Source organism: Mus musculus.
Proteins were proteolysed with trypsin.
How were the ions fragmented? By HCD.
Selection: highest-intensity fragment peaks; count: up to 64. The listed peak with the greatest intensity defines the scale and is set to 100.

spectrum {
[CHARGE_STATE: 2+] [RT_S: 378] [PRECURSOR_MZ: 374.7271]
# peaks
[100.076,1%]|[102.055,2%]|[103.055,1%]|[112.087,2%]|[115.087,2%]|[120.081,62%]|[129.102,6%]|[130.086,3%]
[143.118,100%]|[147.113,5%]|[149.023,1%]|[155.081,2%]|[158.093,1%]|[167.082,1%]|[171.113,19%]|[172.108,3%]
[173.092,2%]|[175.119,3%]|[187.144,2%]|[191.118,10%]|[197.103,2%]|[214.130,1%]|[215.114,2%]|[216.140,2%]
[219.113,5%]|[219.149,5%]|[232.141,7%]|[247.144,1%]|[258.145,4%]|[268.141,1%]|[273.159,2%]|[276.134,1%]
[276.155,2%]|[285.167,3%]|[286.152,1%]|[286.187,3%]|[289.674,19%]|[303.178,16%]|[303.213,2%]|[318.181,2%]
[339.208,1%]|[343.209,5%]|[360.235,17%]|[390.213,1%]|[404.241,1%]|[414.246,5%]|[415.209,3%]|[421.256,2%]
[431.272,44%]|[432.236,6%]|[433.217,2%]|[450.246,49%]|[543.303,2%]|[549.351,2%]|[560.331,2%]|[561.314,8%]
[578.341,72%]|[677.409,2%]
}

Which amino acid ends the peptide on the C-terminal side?
It is lysine (K).

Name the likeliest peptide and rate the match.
{"AVFAGRK": 0.99}

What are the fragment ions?
112.087 imm. R-NH3, 120.081 imm. F, 129.102 y_1-H2O+, 130.086 y_1-NH3+, 143.118 a_2+, 147.113 y_1+, 171.113 b_2+, 191.118 int FA-CO, 214.130 int GR, 216.140 y_4++, 219.113 int FA, 219.149 int VF-CO, 247.144 int VF, 276.134 int FAG, 285.167 int AGR, 286.187 y_2-NH3+, 289.674 y_5++, 303.213 y_2+, 318.181 b_3+, 339.208 y_6++, 343.209 y_3-NH3+, 360.235 y_3+, 414.246 y_4-NH3+, 431.272 y_4+, 432.236 int FAGR, 561.314 y_5-NH3+, 578.341 y_5+, 677.409 y_6+

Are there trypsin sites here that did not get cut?
1 skipped, after R6.

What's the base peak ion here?
The ion a_2+ accounts for m/z 143.118: the first 2 residues (AV), charge 1+, minus CO.

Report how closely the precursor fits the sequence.
The computed m/z is 374.7269; the error is therefore +0.7 ppm.